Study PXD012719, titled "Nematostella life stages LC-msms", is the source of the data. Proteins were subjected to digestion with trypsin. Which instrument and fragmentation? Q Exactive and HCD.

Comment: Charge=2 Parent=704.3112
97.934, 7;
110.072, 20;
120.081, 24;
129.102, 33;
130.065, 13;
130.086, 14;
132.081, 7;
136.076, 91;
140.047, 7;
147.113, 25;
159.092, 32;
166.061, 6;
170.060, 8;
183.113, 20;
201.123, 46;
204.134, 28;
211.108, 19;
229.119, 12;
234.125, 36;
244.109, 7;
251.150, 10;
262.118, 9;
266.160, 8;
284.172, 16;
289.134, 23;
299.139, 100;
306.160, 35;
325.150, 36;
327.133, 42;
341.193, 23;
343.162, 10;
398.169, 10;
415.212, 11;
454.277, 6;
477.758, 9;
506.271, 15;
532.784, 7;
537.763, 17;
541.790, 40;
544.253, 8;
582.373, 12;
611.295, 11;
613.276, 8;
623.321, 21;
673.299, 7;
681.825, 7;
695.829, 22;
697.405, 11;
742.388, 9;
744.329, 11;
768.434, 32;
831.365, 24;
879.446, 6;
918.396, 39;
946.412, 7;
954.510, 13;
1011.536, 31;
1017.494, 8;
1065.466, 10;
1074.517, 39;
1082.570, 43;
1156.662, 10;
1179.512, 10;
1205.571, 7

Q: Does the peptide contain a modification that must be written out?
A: No, there is none to report.

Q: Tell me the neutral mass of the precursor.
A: From (m/z − 1.00728) × 2 we get 1406.608 Da.

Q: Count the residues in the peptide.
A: Length: 12 residues.

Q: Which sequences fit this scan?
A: EVNFSSAEEMHK (99%)

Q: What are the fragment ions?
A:
  110.072 immonium H
  120.081 immonium F
  129.102 y1-H2O
  130.086 y1-NH3
  147.113 y1
  201.123 a2
  211.108 b2-H2O
  229.119 b2
  266.160 y2-H2O
  284.172 y2
  325.150 b3-H2O
  343.162 b3
  415.212 y3
  544.253 y4
  673.299 y5
  744.329 y6
  831.365 y7
  918.396 y8
  1065.466 y9
  1179.512 y10
Likely co-fragmented peptide: YYAGWADKIHGK (2+, m/z 704.86): y2 204.134, b2 327.133, y3 341.193, b3 398.169, y4 454.277, y5 582.373, y7 768.434, y8 954.510, y9 1011.536, y10 1082.570, b10 1205.571